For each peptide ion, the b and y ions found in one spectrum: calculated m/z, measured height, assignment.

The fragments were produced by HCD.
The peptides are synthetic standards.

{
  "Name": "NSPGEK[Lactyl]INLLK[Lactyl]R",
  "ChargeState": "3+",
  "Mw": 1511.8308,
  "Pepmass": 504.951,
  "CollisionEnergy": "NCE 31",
  "mz_values": [175.119,202.082,244.663,343.161,356.156,375.235,485.199,488.319,514.827,601.403,656.385,685.315,715.446,798.399,828.530,912.442,1025.526,1028.646,1214.710],
  "intensity_values": [1.00,0.34,0.08,0.01,0.02,0.56,0.06,0.95,0.02,0.39,0.55,0.24,0.99,0.07,0.18,0.04,0.01,0.04,0.07],
  "label": ["y1","b2","y3++","b6++","b4","y2","b5","y3","y7++","y4","y10++","b6","y5","b7","y6","b8","b9","y7","y9"]
}

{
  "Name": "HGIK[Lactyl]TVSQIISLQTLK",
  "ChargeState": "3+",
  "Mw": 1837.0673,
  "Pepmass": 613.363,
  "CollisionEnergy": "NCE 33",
  "mz_values": [147.113,195.088,254.648,260.197,305.171,308.172,354.706,361.245,398.222,462.251,489.303,508.288,518.793,602.387,609.336,689.419,708.404,795.436,802.503,915.587,923.495,1036.579,1043.646,1130.678],
  "intensity_values": [0.19,0.08,0.05,0.10,0.17,0.13,0.09,0.19,0.12,0.06,0.14,0.24,0.08,0.23,0.40,0.92,0.36,0.13,1.00,0.36,0.67,0.25,0.06,0.07],
  "label": ["y1","b2","b4++","y2","b5++","b3","b6++","y3","b7++","b8++","y4","b4","b9++","y5","b5","y6","b6","b7","y7","y8","b8","b9","y9","y10"]
}

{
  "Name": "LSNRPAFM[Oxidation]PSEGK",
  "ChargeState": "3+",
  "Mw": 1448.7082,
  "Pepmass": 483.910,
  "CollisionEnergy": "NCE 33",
  "mz_values": [147.113,201.123,204.134,236.137,259.134,284.664,315.166,320.182,333.177,393.716,406.186,420.209,467.234,471.267,490.231,517.262,568.282,625.303,639.357,664.297,668.819,786.426,811.365,882.403,933.461,979.455],
  "intensity_values": [0.13,0.10,0.54,0.02,0.08,0.01,0.17,0.04,0.16,0.10,0.01,0.23,0.05,0.10,0.01,1.00,0.02,0.17,0.25,0.07,0.70,0.40,0.02,0.01,0.05,0.06],
  "label": ["y1","b2","y2","b4++","y5++","b5++","b3","b6++","y3","b7++","y7++","y4","b8++","b4","y9++","y5","y10++","y11++","b6","y6","y12++","b7","y7","y8","b8","y9"]
}

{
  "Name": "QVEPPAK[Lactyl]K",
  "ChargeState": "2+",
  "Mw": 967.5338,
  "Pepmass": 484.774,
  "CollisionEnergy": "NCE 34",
  "mz_values": [147.113,228.134,258.163,306.689,347.229,357.177,418.266,515.319,612.372,741.414,822.436,840.483],
  "intensity_values": [0.13,0.10,0.07,0.30,0.18,0.04,0.08,0.50,1.00,0.09,0.01,0.03],
  "label": ["y1","b2","y4++","y5++","y2","b3","y3","y4","y5","y6","b7","y7"]
}

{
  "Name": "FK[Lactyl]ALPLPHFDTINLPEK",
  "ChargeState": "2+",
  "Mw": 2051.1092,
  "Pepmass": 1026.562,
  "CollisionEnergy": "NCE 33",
  "mz_values": [147.113,276.155,348.192,373.208,419.229,486.292,532.313,600.335,607.314,629.366,655.841,742.450,760.909,814.467,817.451,929.494,1076.562,1123.630,1213.621,1310.674,1339.704,1520.811,1566.832,1679.916,1704.932],
  "intensity_values": [0.09,0.04,0.58,0.50,1.00,0.07,0.13,0.05,0.07,0.09,0.21,0.03,0.04,0.08,0.03,0.04,0.13,0.03,0.08,0.39,0.03,0.40,0.08,0.10,0.04],
  "label": ["y1","y2","b2","y3","b3","y4","b4","y5","y10++","b5","y11++","b6","y13++","y7","y14++","y8","y9","b9","y10","y11","b11","y13","b13","b14","y15"]
}

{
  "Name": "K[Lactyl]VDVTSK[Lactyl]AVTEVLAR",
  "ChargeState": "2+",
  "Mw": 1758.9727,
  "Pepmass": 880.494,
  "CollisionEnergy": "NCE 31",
  "mz_values": [175.119,246.156,300.192,359.240,415.219,458.309,514.287,529.814,587.351,615.335,651.843,688.399,702.367,730.901,787.467,858.504,902.483,1058.620,1072.589,1145.652,1173.636,1246.700,1345.769,1460.796,1559.864],
  "intensity_values": [0.34,0.19,0.47,0.17,1.00,0.12,0.27,0.02,0.20,0.10,0.03,0.44,0.02,0.01,0.25,0.56,0.05,0.19,0.03,0.69,0.01,0.77,0.16,0.85,0.09],
  "label": ["y1","y2","b2","y3","b3","y4","b4","y9++","y5","b5","b11++","y6","b6","y13++","y7","y8","b7","y9","b9","y10","b10","y11","y12","y13","y14"]
}

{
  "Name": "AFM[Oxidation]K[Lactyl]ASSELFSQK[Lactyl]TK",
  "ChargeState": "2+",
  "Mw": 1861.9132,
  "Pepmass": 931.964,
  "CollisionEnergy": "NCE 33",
  "mz_values": [147.113,219.113,248.160,366.148,448.277,566.264,576.335,637.301,663.367,810.436,923.520,1052.562,1139.594,1226.626,1297.663,1497.780],
  "intensity_values": [0.26,0.30,0.25,0.41,0.45,0.18,0.22,0.13,0.67,0.46,0.26,0.16,0.24,1.00,0.87,0.34],
  "label": ["y1","b2","y2","b3","y3","b4","y4","b5","y5","y6","y7","y8","y9","y10","y11","y12"]
}

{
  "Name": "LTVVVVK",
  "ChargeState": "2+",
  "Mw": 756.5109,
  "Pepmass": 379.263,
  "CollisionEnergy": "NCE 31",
  "mz_values": [147.113,215.139,222.663,246.181,314.207,345.250,413.276,444.318,512.344,611.413],
  "intensity_values": [1.00,0.09,0.01,0.55,0.45,0.31,0.70,0.67,0.28,0.02],
  "label": ["y1","b2","y4++","y2","b3","y3","b4","y4","b5","b6"]
}

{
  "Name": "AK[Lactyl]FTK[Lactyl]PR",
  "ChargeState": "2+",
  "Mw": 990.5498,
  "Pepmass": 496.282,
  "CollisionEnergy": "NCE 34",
  "mz_values": [175.119,272.160,272.172,419.229,460.764,472.288,520.277,573.336,720.393,720.404,920.520],
  "intensity_values": [0.07,0.18,0.08,0.02,0.02,0.08,0.01,0.34,1.00,1.00,0.02],
  "label": ["y1","b2","y2","b3","y6++","y3","b4","y4","b5","y5","y6"]
}

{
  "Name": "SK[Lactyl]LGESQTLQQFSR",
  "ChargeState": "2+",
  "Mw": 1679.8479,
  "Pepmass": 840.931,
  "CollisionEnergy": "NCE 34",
  "mz_values": [175.119,262.151,288.155,401.239,409.219,458.261,537.278,587.304,665.337,697.357,778.421,879.468,1007.527,1094.559,1223.601,1280.623,1393.707],
  "intensity_values": [0.60,0.11,0.87,0.24,0.12,0.04,0.18,0.02,0.23,0.01,0.20,0.30,0.19,0.55,0.16,1.00,0.67],
  "label": ["y1","y2","b2","b3","y3","b4","y4","b5","y5","y12++","y6","y7","y8","y9","y10","y11","y12"]
}

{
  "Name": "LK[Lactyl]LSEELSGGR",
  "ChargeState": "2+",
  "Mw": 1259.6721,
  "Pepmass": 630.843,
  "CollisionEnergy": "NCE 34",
  "mz_values": [175.119,232.140,289.162,314.207,376.194,427.292,489.278,514.324,574.301,618.321,747.363,772.409,834.395,947.479,1147.595],
  "intensity_values": [0.07,0.01,0.03,0.41,0.07,0.07,0.08,0.01,0.02,0.11,0.11,0.01,0.67,1.00,0.07],
  "label": ["y1","y2","y3","b2","y4","b3","y5","b4","y10++","y6","y7","b6","y8","y9","y10"]
}